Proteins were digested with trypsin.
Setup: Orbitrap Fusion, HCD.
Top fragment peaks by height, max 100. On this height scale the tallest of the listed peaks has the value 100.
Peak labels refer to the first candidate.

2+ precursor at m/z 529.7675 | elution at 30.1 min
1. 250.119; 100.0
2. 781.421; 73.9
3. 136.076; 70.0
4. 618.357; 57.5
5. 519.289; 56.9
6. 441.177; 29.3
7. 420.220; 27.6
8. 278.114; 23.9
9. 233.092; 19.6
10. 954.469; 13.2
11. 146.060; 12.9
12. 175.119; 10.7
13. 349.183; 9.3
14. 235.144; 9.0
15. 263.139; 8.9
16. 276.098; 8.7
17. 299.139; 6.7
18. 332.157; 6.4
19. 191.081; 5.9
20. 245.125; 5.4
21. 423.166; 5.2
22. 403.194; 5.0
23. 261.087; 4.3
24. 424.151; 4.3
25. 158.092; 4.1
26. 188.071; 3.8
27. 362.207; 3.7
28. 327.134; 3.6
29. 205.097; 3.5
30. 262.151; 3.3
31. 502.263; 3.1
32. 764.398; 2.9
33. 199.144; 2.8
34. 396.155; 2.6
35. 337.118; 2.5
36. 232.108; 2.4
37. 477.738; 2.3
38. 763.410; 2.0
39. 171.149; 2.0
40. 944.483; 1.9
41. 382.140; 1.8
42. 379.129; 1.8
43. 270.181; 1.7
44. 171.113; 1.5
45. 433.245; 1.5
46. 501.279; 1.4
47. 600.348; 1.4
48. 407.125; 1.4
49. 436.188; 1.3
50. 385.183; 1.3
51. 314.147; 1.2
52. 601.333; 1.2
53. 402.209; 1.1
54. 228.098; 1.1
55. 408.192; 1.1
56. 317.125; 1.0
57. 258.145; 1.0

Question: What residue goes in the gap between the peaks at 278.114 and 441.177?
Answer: The two peaks differ by 163.063; this matches tyrosine (Y), residue mass 163.063.

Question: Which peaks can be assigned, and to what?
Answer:
ion	m/z
imm. Y	136.076
y1-NH3	158.092
internal VA	171.113
internal VV-CO	171.149
y1	175.119
internal VV	199.144
internal YV-CO	235.144
y2-NH3	245.125
a2	250.119
internal VAS	258.145
b2-NH3	261.087
y2	262.151
internal YV	263.139
internal VVA	270.181
b2	278.114
internal YY-CO	299.139
internal YY	327.134
y3-NH3	332.157
y3	349.183
internal YVV	362.207
y4-H2O	402.209
y4-NH3	403.194
y4	420.220
b3-H2O	423.166
b3-NH3	424.151
internal YVVA	433.245
b3	441.177
y5-H2O	501.279
y5-NH3	502.263
y5	519.289
y6-H2O	600.348
y6-NH3	601.333
y6	618.357
y7-H2O	763.410
y7-NH3	764.398
y7	781.421
y8	944.483

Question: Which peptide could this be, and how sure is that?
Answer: NYYVVASSR
Probability correct: 99%
Could also be: none

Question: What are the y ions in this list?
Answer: y1, y2, y3, y4, y5, y6, y7 and y8.

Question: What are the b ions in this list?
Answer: b2 and b3.